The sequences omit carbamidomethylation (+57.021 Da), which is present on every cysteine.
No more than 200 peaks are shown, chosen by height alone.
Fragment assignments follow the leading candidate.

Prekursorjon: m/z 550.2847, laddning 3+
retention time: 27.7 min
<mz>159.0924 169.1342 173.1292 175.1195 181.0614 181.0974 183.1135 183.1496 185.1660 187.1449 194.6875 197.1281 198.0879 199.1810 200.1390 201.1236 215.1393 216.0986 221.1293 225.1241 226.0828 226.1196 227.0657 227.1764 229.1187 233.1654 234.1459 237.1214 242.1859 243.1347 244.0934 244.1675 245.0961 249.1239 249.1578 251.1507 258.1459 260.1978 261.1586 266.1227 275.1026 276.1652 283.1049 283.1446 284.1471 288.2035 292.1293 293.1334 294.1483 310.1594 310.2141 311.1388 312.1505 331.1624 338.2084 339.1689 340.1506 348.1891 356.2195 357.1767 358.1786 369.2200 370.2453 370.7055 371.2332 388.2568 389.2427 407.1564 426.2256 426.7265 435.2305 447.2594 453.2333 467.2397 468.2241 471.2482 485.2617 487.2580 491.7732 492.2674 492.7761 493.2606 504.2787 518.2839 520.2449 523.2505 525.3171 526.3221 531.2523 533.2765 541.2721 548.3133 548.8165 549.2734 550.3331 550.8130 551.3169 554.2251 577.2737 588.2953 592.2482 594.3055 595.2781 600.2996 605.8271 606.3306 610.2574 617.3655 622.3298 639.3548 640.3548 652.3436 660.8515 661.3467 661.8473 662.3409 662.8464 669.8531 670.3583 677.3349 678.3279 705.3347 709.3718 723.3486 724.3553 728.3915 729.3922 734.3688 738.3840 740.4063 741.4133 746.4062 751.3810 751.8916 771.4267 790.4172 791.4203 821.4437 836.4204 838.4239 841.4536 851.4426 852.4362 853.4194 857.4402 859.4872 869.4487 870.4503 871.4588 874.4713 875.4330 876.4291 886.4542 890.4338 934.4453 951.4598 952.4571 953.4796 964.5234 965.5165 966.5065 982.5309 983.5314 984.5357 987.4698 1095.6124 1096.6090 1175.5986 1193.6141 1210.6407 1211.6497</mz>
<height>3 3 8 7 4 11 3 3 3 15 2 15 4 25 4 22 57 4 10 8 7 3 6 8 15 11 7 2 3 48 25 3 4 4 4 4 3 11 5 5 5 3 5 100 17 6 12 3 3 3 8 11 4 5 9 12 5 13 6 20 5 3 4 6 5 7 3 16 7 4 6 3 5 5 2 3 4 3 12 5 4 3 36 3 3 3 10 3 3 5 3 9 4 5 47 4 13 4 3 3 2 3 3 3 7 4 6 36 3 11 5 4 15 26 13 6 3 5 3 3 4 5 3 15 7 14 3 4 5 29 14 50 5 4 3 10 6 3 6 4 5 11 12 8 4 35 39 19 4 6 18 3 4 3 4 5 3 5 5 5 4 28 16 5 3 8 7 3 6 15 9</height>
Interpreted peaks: 260.1978: y2 +LK; 388.2568: y3 +Q; 525.3171: y4 +H; 639.3548: y5 +N; 740.4063: y6 +T; 370.7055: y6++; 869.4487: y7 +E; 435.2305: y7++; 982.5309: y8 +L; 491.7732: y8++; 1095.6124: y9 +L; 548.3133: y9++; 1210.6407: y10 +D; 605.8271: y10++; 669.8531: y11++ +Q; 751.3810: y12++ +Y; 311.1388: b2 +FY; 554.2251: b4 +QD; 242.1859: y2-H2O; 370.2453: y3-H2O; 371.2332: y3-NH3; 622.3298: y5-NH3; 851.4426: y7-H2O; 852.4362: y7-NH3; 426.2256: y7-H2O++; 964.5234: y8-H2O; 1193.6141: y10-NH3; 660.8515: y11-H2O++; 661.3467: y11-NH3++; 283.1446: a2; 338.2084: int(LLE-H2O); 356.2195: int(LLE); 357.1767: int(QDL); 407.1564: int(YQD); 471.2482: int(DLLE); 284.1471: a2 iso1; 358.1786: int(QDL) iso1; 426.7265: y7-H2O++ iso1; 526.3221: y4 iso1; 548.8165: y9++ iso1; 606.3306: y10++ iso1; 640.3548: y5 iso1; 661.8473: y11-NH3++ iso1; 670.3583: y11++ iso1; 741.4133: y6 iso1; 870.4503: y7 iso1; 871.4588: y7 iso2; 983.5314: y8 iso1; 984.5357: y8 iso2; 1096.6090: y9 iso1; 1211.6497: y10 iso1
Likeliest peptide: FYQDLLETNHQLK (0.99)
Calculated monoisotopic mass: 1647.8257 Da
Error: +4.0 ppm
Matched intensity: 38%
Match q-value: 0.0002
Observed mass: 1647.832 Da

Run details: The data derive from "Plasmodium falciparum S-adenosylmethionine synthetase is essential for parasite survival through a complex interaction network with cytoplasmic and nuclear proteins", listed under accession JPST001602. Sample conditions: organism: Plasmodium falciparum; strain: NF54; extract: streptavidin pull-down of biotinylated proteins; method: nanoLC-MS/MS Orbitrap Exploris 480 DDA positive mode. Proteolysis was carried out with trypsin. Fragmentation = HCD.